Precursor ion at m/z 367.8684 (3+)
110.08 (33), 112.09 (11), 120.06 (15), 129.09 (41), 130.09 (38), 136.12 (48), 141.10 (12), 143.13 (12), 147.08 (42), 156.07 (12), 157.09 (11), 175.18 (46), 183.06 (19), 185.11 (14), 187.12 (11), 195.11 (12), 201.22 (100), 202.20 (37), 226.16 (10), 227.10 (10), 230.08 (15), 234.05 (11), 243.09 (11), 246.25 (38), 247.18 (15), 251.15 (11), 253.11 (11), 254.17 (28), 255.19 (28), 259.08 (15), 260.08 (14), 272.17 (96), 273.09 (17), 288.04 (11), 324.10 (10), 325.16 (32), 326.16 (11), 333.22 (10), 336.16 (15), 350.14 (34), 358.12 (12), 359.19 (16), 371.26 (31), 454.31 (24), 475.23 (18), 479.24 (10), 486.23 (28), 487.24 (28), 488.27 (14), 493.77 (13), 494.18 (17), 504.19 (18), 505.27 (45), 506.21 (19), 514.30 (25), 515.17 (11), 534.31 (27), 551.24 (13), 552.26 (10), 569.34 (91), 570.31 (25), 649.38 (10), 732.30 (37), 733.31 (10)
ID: EEQAERLVK
Confidence: 0.99
Formula: C46H80N14O17; Calculated monoisotopic mass: 1100.5826 Da; Bond coverage: 4 of 8; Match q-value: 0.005; Source protein: Hyaluronan mediated motility receptor (HMMR, O75330); Measured neutral mass: 1100.583 Da
Fragment annotation: 147.08 (y1), 246.25 (y2), 325.16 (y8³⁺), 259.08 (b2), 129.09 (y1-H2O), 359.19 (y3 or a3)

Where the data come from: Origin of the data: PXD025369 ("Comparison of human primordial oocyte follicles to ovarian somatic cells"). The sample was taken from Homo sapiens. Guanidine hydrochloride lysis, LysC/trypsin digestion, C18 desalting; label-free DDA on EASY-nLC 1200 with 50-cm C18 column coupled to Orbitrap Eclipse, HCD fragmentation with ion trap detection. Recorded for this sample: clinical group: ovarian surgery patients. The peptides result from digestion with trypsin. MS instrument: Orbitrap Eclipse | fragmentation: HCD. MS2 resolution: low (0.5 m/z tolerance).